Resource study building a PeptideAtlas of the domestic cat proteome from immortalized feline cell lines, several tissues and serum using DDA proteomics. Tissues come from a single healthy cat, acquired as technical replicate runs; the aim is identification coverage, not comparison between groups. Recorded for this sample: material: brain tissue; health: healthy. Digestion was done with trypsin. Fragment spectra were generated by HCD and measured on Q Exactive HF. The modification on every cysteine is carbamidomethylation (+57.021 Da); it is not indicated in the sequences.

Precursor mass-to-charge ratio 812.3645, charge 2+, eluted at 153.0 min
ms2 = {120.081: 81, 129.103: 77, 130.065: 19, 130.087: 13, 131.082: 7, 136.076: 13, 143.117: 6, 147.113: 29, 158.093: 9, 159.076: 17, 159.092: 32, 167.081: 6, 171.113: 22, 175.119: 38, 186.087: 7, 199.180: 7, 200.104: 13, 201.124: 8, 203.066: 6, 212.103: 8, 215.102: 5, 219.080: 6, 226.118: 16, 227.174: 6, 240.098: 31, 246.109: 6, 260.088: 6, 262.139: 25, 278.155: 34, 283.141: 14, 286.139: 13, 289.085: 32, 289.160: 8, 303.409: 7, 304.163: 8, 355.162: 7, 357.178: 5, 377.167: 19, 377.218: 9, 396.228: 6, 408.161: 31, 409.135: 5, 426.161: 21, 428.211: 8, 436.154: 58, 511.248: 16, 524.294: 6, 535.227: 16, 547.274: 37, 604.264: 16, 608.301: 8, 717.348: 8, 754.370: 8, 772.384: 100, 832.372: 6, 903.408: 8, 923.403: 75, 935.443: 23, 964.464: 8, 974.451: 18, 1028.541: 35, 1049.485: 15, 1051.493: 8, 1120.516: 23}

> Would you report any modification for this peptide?
No, none.

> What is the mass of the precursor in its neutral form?
Neutral mass = 2 × (m/z − 1.00728) = 1622.714 Da.

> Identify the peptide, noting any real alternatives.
{"LGDSMANYPQGLDDK": "99%"}

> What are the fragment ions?
y1-18	129.103
y1-17	130.087
immonium Y	136.076
a2	143.117
y1	147.113
b2	171.113
GDS internal	260.088
y2	262.139
PQG internal	283.141
b3	286.139
b4-18	355.162
y3	377.167
PQGLD internal	511.248
y5	547.274
y7-18	754.370
y7	772.384
y8	935.443
y9	1049.485
y10	1120.516

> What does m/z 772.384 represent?
That's y7 at m/z 772.384, in other words the last 7 residues (PQGLDDK), charge 1+.

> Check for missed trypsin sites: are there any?
Missed sites: 0.

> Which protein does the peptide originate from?
Neuritin 1 (NRN1, A0ABI7XQT4), residues 134 to 148.

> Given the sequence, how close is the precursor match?
The calculated value is m/z 812.3696, and the resulting error is -6.3 ppm.